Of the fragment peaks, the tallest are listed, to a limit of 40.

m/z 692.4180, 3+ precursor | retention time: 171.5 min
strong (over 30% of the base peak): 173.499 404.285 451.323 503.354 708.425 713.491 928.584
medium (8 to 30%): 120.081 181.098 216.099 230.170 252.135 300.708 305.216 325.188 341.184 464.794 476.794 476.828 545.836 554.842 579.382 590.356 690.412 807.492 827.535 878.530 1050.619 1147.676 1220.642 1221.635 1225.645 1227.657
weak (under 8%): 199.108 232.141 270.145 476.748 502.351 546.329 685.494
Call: (tmtpro)-VVPINTPTAAVEQK(tmtpro)
Estimated confidence: confident, 99%
Molecular formula: C81[13C]14H161N19[15N]4O27
Monoisotopic mass: 2074.2283 Da
Intensity explained: 62%
Protein: tRNA (34-2'-O)-methyltransferase regulator WDR6 (Wdr6, Q99ME2)
Position in protein: 419-432
Measured neutral mass: 2074.232 Da
Residues the ladder does not order: P3-I4, T8-A9
Ions assigned:
181.098 int. TP-H2O
199.108 int. TP
216.099 int. NT
252.135 int. PTA-H2O
270.145 int. PTA
305.216 cleaved tag
325.188 int. PIN
341.184 int. PTAA
404.285 b1
451.323 y1
503.354 b2
579.382 y2
685.494 a4
690.412 y3-H2O
708.425 y3
713.491 b4
807.492 y4
827.535 b5
878.530 y5
928.584 b6
1050.619 y7
1147.676 y8

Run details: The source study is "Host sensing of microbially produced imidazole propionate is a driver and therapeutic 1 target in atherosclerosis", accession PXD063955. The analysed material came from Mus musculus. Digestion enzyme: trypsin. Fragmentation: HCD; instrument: Orbitrap Fusion.